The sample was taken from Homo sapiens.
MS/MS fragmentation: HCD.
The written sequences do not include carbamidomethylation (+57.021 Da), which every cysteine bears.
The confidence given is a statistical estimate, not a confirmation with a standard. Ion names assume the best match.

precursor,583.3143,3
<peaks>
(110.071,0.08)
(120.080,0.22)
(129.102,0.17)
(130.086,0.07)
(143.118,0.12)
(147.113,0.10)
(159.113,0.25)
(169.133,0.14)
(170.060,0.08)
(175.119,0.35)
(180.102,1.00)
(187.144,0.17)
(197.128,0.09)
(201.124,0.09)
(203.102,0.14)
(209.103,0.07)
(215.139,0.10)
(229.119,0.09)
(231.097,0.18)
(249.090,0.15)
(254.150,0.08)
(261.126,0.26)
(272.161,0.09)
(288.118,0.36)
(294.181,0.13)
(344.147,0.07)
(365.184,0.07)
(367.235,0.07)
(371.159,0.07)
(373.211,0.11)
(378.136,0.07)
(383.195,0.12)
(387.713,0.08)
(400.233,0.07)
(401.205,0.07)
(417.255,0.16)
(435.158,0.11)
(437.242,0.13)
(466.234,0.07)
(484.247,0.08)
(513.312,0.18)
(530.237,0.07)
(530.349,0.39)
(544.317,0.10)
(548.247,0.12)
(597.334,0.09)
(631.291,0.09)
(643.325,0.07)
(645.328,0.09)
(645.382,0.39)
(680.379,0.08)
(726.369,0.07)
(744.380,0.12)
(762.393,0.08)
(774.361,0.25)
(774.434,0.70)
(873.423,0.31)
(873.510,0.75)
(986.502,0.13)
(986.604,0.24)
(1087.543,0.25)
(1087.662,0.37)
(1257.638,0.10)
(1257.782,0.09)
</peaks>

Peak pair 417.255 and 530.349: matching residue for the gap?
Here the gap is 113.094, a match for leucine or isoleucine (L/I) with its residue mass of 113.084.

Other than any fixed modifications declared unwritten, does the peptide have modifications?
Yes: oxidation on M2.

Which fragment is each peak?
ion	m/z
y1 +R	175.119
y3 +NK	417.255
y4 +I	530.349
y6^2+ +ED	387.713
y7^2+ +V	437.242
y9^2+ +TI	544.317
b2 +IM(ox)	261.126
b5 +TEG	548.247
y3-NH3	400.233
y4-NH3	513.312
b2-CH4SO	197.128
b5-H2O	530.237
b6-H2O	643.325

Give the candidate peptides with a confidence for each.
IM(ox)TEGITIVEDINKR (0.99)

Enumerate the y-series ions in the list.
y1, y3, y4, y6, y7 and y9.

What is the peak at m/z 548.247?
The peak at m/z 548.247 is the ion b5, which here means the first 5 residues (IMTEG), charge 1+.

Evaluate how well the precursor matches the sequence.
The mass error is +1.4 ppm, as the calculated m/z is 583.3135.